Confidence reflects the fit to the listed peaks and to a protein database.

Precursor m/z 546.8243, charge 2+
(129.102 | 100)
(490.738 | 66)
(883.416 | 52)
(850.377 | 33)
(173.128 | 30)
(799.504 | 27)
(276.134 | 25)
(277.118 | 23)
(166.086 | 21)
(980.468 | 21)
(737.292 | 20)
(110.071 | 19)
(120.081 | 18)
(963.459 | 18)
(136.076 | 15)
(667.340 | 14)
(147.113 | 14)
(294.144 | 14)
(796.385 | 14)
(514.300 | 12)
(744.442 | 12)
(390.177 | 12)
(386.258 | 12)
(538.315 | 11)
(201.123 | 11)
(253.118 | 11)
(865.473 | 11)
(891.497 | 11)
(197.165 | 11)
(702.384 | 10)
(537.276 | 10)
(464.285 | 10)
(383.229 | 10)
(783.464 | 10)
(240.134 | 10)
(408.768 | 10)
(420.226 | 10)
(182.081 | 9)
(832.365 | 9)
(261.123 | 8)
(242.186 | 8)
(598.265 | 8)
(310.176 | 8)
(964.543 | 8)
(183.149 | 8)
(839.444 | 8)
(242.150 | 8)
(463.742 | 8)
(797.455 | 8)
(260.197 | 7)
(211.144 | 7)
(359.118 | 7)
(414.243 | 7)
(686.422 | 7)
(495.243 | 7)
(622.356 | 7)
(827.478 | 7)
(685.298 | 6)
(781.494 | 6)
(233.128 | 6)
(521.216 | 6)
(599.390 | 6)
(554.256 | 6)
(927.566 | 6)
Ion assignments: 120.081: immonium F, 166.086: y1, 240.134: b2-NH3, 276.134: y2-H2O, 277.118: y2-NH3, 294.144: y2, 464.285: b8(2+), 538.315: precursor-NH3(2+), 599.390: b5, 686.422: b6, 781.494: b7-H2O, 799.504: b7, 927.566: b8, 964.543: y8
Peptide: KQKLTSIQF (confident)
Modified residues: none
Calculated mass: 1091.6339 Da
Intensity explained: 21%
Cleavages seen: 5 of 8
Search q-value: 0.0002
Neutral mass: 1091.634 Da
Order not fixed by the main ion series: Q2-T5
Looks chimeric with: KLISEMHSF, 2+, precursor 546.28. Ions: 242.186: b2, 253.118: y2, 390.177: y3, 521.216: y4, 702.384: b6, 737.292: y6, 839.444: b7, 850.377: y7, 963.459: y8

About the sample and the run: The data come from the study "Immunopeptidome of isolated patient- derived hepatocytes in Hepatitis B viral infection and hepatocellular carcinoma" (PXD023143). Origin (species): Homo sapiens. The sample: extract: HLA-I bound peptides (immunoprecipitation). The workflow contained no protease digestion step. Recorded with HCD fragmentation (instrument: Orbitrap Fusion Lumos).